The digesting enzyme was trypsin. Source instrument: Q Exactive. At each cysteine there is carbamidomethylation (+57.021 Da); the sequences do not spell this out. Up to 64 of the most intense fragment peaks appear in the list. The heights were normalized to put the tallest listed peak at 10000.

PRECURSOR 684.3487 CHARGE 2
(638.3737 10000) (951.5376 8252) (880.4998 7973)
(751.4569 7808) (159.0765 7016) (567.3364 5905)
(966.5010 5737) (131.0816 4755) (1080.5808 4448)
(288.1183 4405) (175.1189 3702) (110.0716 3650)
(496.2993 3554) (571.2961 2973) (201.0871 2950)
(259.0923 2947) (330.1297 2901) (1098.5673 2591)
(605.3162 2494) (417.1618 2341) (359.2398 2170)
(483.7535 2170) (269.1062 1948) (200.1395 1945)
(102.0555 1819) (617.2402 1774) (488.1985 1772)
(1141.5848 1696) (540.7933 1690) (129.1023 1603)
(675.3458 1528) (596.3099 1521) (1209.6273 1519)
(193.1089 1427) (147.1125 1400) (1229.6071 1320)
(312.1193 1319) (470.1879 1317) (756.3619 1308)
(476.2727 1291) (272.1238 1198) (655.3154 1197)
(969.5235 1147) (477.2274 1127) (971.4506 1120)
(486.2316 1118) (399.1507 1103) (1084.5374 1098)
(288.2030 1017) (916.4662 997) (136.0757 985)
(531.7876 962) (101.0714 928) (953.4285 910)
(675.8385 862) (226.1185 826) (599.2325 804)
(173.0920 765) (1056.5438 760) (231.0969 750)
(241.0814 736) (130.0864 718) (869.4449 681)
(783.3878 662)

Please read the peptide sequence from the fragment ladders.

The neutral mass is 1366.683 Da for the 2+ precursor at m/z 684.3487.

Start at 19.018 (water plus a proton) and follow the y series from the C-terminus:
y1 175.1189: +156.1011 = R
y2 288.2030: +113.0841 = L/I
y3 359.2398: +71.0368 = A
y4 496.2993: +137.0595 = H
y5 567.3364: +71.0371 = A
y6 638.3737: +71.0373 = A
y7 751.4569: +113.0832 = L/I
y8 880.4998: +129.0429 = E
y9 951.5376: +71.0378 = A
y10 1080.5808: +129.0432 = E
y11 1209.6273: +129.0465 = E
End of the y ladder to MH+: 158.06 = a mass that would fit A + S, or G + T

b-ion series, N-terminus onward, starting at 1.007 (a proton):
b2 159.0765: +158.0692 = a mass that would fit A + S, or G + T
b3 288.1183: +129.0418 = E
b4 417.1618: +129.0435 = E
b5 488.1985: +71.0367 = A
b6 617.2402: +129.0417 = E

Reading, N- to C-terminus: [gap 158.0692]EEAELAAHALR (unresolved stretches are given as masses). L stands for leucine or isoleucine, which have the same mass.

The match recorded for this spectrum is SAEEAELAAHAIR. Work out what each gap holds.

158.0692 = SA (calculated 158.069)
The whole peptide comes to 1366.684 Da, against 1366.683 measured.

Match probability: 99%
What each peak is: 102.0555 is imm(E), 110.0716 is imm(H), 131.0816 is a2, 159.0765 is b2, 173.0920 is internal AE-CO, 175.1189 is y1, 201.0871 is internal AE, 231.0969 is internal EE-CO, 241.0814 is internal EE-H2O, 259.0923 is internal EE, 288.1183 is b3, 288.2030 is y2, 312.1193 is internal AEE-H2O, 330.1297 is internal AEE, 359.2398 is y3, 399.1507 is b4-H2O, 417.1618 is b4, 470.1879 is b5-H2O, 476.2727 is y9^2, 488.1985 is b5, 496.2993 is y4, 531.7876 is y10-H2O^2, 540.7933 is y10^2, 567.3364 is y5, 596.3099 is y11-H2O^2, 599.2325 is b6-H2O, 605.3162 is y11^2, 617.2402 is b6, 638.3737 is y6, 675.3458 is precursor-H2O^2, 675.8385 is precursor-NH3^2, 751.4569 is y7, 880.4998 is y8, 951.5376 is y9, 1080.5808 is y10, 1209.6273 is y11